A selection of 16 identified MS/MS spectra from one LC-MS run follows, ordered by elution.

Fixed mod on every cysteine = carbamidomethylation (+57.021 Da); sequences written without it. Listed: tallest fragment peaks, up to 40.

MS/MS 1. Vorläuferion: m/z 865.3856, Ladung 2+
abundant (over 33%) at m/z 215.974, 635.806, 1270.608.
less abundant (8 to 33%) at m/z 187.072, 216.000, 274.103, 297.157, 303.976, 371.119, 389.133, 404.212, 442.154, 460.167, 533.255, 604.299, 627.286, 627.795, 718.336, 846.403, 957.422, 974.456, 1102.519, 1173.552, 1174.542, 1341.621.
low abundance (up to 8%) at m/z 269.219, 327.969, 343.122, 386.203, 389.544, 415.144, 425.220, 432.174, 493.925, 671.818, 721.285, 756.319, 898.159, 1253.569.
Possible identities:
  SGEDAPAQQQNAEEQK	very strong, 99%
Theoretical neutral mass: 1728.7551 Da | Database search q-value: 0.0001 | Protein match: Synaptic vesicle membrane protein VAT-1 homolog (vat1, Q8JFV8)
Peaks accounted for: [(1270.608, "y11"), (635.806, "y11++"), (460.167, "b5"), (974.456, "y8"), (718.336, "y6"), (371.119, "b4-H2O"), (957.422, "y8-NH3"), (389.133, "b4"), (442.154, "b5-H2O"), (1341.621, "y12"), (846.403, "y7"), (604.299, "y5"), (274.103, "b3"), (404.212, "y3"), (297.157, "int PAQ"), (1173.552, "y10"), (1102.519, "y9"), (627.286, "y11-NH3++"), (533.255, "y4"), (187.072, "int GE"), (1253.569, "y11-NH3"), (386.203, "y3-H2O"), (432.174, "a5"), (756.319, "b8")]

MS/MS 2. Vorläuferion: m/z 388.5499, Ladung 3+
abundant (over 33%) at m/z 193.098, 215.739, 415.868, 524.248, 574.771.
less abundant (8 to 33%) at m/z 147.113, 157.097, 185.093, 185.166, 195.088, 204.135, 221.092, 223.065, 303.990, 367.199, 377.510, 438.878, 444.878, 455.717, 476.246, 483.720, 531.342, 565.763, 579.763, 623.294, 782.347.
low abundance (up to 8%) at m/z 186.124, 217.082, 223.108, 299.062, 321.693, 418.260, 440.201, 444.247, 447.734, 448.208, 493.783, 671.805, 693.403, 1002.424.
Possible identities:
  IVGHM[Oxidation]VHNLK	strong, 90%
Theoretical neutral mass: 1162.6281 Da | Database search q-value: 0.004 | Protein match: Acetyl-CoA acetyltransferase, mitochondrial (acat1, Q6AZA0)
Peaks accounted for: [(147.113, "y1"), (185.166, "a2"), (476.246, "y8++"), (444.247, "y8-CH4SO++"), (447.734, "y7++"), (693.403, "y6-CH4SO")]

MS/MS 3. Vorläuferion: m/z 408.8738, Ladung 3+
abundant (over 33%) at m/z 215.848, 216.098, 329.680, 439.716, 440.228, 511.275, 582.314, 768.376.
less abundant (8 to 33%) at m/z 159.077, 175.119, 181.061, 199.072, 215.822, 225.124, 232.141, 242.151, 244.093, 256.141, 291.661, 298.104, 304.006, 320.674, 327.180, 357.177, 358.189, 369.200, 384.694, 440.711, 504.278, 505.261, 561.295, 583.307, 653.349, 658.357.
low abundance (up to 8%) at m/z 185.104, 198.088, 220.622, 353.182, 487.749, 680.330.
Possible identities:
  SQLQDAAAAHGR	very strong, 99%
Theoretical neutral mass: 1223.6007 Da | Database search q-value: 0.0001 | Protein match: Rootletin isoform X1 (crocc, A0AC58IFC5)
Peaks accounted for: [(216.098, "b2"), (768.376, "y8"), (511.275, "y5"), (582.314, "y6"), (439.716, "y9-H2O++"), (653.349, "y7"), (369.200, "y3"), (242.151, "int QL"), (232.141, "y2"), (256.141, "y5++"), (384.694, "y8++"), (327.180, "y7++"), (175.119, "y1"), (291.661, "y6++"), (199.072, "b2-NH3"), (505.261, "y10++"), (357.177, "int LQD"), (244.093, "int QD"), (220.622, "y4++"), (185.104, "y3++"), (198.088, "b2-H2O")]

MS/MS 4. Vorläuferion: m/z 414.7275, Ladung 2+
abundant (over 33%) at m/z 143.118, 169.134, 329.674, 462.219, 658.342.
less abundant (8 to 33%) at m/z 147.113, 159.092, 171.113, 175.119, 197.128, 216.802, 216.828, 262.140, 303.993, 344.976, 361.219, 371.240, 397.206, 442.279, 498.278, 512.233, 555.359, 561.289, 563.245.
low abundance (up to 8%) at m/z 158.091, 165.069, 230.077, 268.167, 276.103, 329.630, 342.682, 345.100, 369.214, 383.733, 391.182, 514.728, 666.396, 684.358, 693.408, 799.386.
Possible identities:
  GIPVAEDK	very strong, 99%
Theoretical neutral mass: 827.4389 Da | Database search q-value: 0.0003 | Protein match: Transketolase (tkta, E7F8S4)
Peaks accounted for: [(329.674, "y6++"), (143.118, "a2"), (462.219, "y4"), (658.342, "y6"), (169.134, "int PV-CO"), (561.289, "y5"), (262.140, "y2"), (197.128, "int PV"), (171.113, "b2"), (512.233, "int PVAED"), (397.206, "int PVAE"), (147.113, "y1"), (268.167, "b3"), (391.182, "y3")]

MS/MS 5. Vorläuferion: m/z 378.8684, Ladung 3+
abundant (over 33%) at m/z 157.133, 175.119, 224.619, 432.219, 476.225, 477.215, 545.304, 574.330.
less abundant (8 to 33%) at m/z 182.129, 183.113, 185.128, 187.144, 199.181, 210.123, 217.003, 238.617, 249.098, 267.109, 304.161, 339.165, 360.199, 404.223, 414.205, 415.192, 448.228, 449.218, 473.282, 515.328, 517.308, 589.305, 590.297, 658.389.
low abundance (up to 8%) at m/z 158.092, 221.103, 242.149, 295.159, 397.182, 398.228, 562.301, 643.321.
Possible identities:
  [Gln->pyro-Glu]-QVEHLIQER	very strong, 99%
Theoretical neutral mass: 1133.5829 Da | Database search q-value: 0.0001 | Protein match: Creatine kinase S-type, mitochondrial (ckmt2a, A0A2R9YJH5)
Peaks accounted for: [(432.219, "y3"), (545.304, "y4"), (175.119, "y1"), (183.113, "a2"), (658.389, "y5"), (415.192, "y3-NH3"), (590.297, "b5"), (304.161, "y2"), (267.109, "int EH"), (414.205, "y3-H2O"), (249.098, "int EH-H2O"), (242.149, "int IQ"), (562.301, "a5"), (158.092, "y1-NH3"), (398.228, "y6++")]

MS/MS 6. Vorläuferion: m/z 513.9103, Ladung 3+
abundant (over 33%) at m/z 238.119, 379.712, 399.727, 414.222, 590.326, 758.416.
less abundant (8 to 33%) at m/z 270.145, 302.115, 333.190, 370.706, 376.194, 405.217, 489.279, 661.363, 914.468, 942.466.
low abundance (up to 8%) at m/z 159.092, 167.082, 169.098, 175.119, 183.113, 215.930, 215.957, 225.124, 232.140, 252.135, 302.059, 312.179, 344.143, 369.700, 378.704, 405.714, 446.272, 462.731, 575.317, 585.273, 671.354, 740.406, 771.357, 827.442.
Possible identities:
  AHIM[Oxidation]NVSWSADHR	strong, 90%
Theoretical neutral mass: 1538.7048 Da | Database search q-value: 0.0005 | Protein match: Dihydrolipoamide acetyltransferase component of pyruvate dehydrogenase complex (dbt, Q5BKV3)
Peaks accounted for: [(312.179, "y2"), (585.273, "y5"), (159.092, "immonium W"), (175.119, "y1"), (771.357, "y6")]

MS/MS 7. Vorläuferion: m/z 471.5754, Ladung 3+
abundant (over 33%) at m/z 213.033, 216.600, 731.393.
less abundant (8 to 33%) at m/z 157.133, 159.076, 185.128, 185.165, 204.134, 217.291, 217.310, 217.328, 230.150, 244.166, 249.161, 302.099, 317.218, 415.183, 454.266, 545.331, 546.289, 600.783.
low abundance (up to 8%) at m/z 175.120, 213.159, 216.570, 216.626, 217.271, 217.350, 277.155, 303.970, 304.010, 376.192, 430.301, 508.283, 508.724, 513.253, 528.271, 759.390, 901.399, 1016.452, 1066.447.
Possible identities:
  VIAIDSDSVHNSR	strong, 90%
Theoretical neutral mass: 1411.7056 Da | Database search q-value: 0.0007
Peaks accounted for: [(185.165, "a2"), (600.783, "y11++"), (1016.452, "y9"), (213.159, "b2"), (513.253, "y4"), (508.724, "y9++"), (376.192, "y3"), (901.399, "y8"), (175.120, "y1")]

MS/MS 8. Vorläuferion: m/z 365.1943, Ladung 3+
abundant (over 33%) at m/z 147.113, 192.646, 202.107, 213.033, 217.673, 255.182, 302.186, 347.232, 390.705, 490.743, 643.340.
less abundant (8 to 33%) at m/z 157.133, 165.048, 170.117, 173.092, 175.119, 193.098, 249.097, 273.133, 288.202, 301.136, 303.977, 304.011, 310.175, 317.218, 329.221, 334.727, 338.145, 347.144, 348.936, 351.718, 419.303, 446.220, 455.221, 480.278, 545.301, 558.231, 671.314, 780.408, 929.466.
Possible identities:
  LAEHYGIYK	very strong, 99%
Theoretical neutral mass: 1092.5604 Da | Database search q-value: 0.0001 | Protein match: Large ribosomal subunit protein mL38 (mrpl38, Q6NWB9)
Peaks accounted for: [(390.705, "y6++"), (147.113, "y1"), (490.743, "y8++"), (643.340, "y5"), (310.175, "y2"), (157.133, "a2"), (446.220, "y7-H2O++"), (480.278, "y4"), (671.314, "b6"), (780.408, "y6"), (338.145, "int AEH"), (455.221, "y7++"), (929.466, "b8-H2O")]

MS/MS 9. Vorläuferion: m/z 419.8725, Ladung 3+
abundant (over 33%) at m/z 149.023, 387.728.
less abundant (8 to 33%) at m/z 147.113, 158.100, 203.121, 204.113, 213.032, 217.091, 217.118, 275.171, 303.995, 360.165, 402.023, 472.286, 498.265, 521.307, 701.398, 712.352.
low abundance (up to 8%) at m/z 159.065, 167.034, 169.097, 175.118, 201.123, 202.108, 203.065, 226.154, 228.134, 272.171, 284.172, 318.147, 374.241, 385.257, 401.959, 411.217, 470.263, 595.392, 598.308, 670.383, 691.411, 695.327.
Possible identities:
  MVSDINGAWHK	strong, 90%
Theoretical neutral mass: 1256.5972 Da | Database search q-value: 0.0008 | Protein match: Alpha-actinin-4 isoform X2 (actn4, A0A8M9QL95)
Peaks accounted for: [(203.121, "a2"), (147.113, "y1"), (712.352, "y6"), (598.308, "y5"), (318.147, "b3"), (695.327, "y6-NH3"), (284.172, "y2")]

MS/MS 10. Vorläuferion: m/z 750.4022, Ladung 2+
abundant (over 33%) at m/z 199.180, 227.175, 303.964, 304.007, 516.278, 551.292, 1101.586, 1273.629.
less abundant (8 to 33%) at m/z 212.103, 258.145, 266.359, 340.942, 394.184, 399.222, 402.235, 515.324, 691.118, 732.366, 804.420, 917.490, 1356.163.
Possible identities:
  LIGDPSLSSDLPSAK	strong, 90%
Theoretical neutral mass: 1498.7879 Da | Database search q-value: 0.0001 | Protein match: Ankyrin-2b isoform X1 (ank2b, A0A8M9QGU1)
Peaks accounted for: [(199.180, "a2"), (1101.586, "y11"), (1273.629, "y13"), (551.292, "y11++"), (227.175, "b2"), (402.235, "y4"), (804.420, "y8"), (515.324, "y5"), (399.222, "b4"), (917.490, "y9")]

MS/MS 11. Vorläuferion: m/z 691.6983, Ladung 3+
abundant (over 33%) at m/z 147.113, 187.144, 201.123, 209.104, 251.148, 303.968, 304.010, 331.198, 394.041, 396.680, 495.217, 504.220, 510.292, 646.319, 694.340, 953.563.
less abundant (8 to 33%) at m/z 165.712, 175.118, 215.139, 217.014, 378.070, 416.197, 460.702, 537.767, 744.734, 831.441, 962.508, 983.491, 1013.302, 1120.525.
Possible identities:
  HAIDAHM[Oxidation]QSIPAVLEIPSK	strong, 90%
Theoretical neutral mass: 2072.0725 Da | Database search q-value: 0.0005 | Protein match: V-type proton ATPase subunit F (atp6v1f, Q6DRK0)
Peaks accounted for: [(331.198, "y3"), (953.563, "y9"), (694.340, "b13++"), (510.292, "int PAVLE"), (504.220, "b9++"), (209.104, "b2"), (396.680, "b7++"), (201.123, "int SI"), (147.113, "y1"), (495.217, "b9-H2O++"), (1120.525, "b10"), (460.702, "b8++")]

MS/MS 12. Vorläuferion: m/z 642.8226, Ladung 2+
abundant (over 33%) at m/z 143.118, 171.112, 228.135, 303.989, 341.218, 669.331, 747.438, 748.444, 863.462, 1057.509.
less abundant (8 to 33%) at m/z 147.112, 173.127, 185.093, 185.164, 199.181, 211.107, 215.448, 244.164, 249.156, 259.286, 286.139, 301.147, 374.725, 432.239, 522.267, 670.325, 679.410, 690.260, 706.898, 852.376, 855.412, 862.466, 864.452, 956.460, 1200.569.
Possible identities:
  VQTTWFGFNGK	very strong, 99%
Theoretical neutral mass: 1283.6299 Da | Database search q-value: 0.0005 | Protein match: Inositol polyphosphate 5-phosphatase Ka isoform X1 (inpp5ka, A0A8M3AHJ9)
Peaks accounted for: [(1057.509, "y9"), (228.135, "b2"), (669.331, "y6"), (522.267, "y5"), (211.107, "b2-NH3"), (855.412, "y7"), (956.460, "y8"), (147.112, "y1"), (301.147, "y3-NH3")]

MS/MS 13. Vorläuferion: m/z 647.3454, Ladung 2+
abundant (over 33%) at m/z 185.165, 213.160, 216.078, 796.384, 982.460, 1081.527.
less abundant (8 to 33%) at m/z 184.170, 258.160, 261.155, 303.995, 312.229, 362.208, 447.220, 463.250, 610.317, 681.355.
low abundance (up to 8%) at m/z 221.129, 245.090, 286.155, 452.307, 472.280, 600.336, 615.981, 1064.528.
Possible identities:
  VIVWDAFTTNK	very strong, 99%
Theoretical neutral mass: 1292.6765 Da | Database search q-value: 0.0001 | Protein match: Guanine nucleotide-binding protein subunit beta-5a (gnb5a, A1L271)
Peaks accounted for: [(185.165, "a2"), (213.160, "b2"), (1081.527, "y9"), (982.460, "y8"), (796.384, "y7"), (681.355, "y6"), (312.229, "b3"), (463.250, "y4"), (610.317, "y5"), (261.155, "y2"), (258.160, "int VW-CO"), (286.155, "int VW")]

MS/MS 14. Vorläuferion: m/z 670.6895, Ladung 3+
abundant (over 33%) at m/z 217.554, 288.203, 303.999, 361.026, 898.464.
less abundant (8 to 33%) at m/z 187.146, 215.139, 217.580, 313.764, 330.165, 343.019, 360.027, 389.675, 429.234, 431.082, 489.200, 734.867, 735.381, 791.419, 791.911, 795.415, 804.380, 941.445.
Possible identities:
  LTDVIVSEVLHGADGTDIR	strong, 90%
Theoretical neutral mass: 2009.0429 Da | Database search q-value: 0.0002 | Protein match: N-acetyltaurine hydrolase (pter, Q0P3Z2)
Peaks accounted for: [(288.203, "y2"), (898.464, "y17++"), (734.867, "y14++"), (429.234, "b4"), (330.165, "b3"), (804.380, "y8"), (187.146, "a2"), (791.419, "y15++"), (215.139, "b2"), (941.445, "y9"), (795.415, "b16-H2O++")]

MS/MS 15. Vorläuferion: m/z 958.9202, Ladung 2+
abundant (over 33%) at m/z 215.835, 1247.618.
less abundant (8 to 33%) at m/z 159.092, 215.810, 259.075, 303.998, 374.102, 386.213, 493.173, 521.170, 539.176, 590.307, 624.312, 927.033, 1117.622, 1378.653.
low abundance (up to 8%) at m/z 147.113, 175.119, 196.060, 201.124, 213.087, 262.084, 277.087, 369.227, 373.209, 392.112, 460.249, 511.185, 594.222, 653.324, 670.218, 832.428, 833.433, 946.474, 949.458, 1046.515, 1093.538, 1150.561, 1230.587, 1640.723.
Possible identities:
  EM[Oxidation]DFMPGFNLEGFPNR	very strong, 99%
Theoretical neutral mass: 1915.8233 Da | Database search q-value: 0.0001 | Protein match: Alpha-aminoadipic semialdehyde synthase, mitochondrial isoform X1 (aass, A0AC58IVD6)
Peaks accounted for: [(1247.618, "y11"), (374.102, "b3-H2O"), (386.213, "y3"), (590.307, "y5"), (539.176, "b4"), (1378.653, "y12"), (624.312, "y11++"), (521.170, "b4-H2O"), (259.075, "b2-H2O"), (511.185, "a4"), (670.218, "b5"), (1150.561, "y10"), (946.474, "y8"), (832.428, "y7"), (175.119, "y1"), (1230.587, "y11-NH3"), (1093.538, "y9"), (277.087, "b2"), (392.112, "b3"), (213.087, "b2-CH4SO")]

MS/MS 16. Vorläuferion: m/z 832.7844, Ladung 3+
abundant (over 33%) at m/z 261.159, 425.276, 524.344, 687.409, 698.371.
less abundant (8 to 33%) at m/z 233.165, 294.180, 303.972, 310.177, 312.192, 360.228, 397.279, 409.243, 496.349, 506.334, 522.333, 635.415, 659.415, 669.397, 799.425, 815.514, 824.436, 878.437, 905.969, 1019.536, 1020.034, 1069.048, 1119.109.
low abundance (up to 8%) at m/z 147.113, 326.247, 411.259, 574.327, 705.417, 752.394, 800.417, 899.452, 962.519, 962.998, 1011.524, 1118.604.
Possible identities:
  LFVVNLYGPTHTLELTPPDELK	strong, 90%
Theoretical neutral mass: 2495.3312 Da | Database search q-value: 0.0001 | Protein match: Inactive dipeptidyl peptidase 10 isoform X2 (dpp10, A0AC58GIC8)
Peaks accounted for: [(698.371, "y6"), (261.159, "b2"), (233.165, "a2"), (409.243, "int LTPP"), (312.192, "int LTP"), (905.969, "y16++"), (1020.034, "y18++ 13C"), (360.228, "b3"), (824.436, "y15++"), (669.397, "b6-NH3"), (1069.048, "y19++"), (294.180, "int LTP-H2O"), (1019.536, "y18++"), (1119.109, "y20++ 13C"), (799.425, "y7"), (962.519, "y17++"), (1118.604, "y20++"), (147.113, "y1")]

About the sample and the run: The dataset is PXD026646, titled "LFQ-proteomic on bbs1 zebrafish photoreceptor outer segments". Organism: Danio rerio. Recorded for this sample: material: photoreceptor outer segments (retina); genotype: bbs1 knockout; time: adult, 5 months; extract: sucrose gradient enriched outer segments. Digested with trypsin. Instrument = Q Exactive HF; fragmentation = HCD.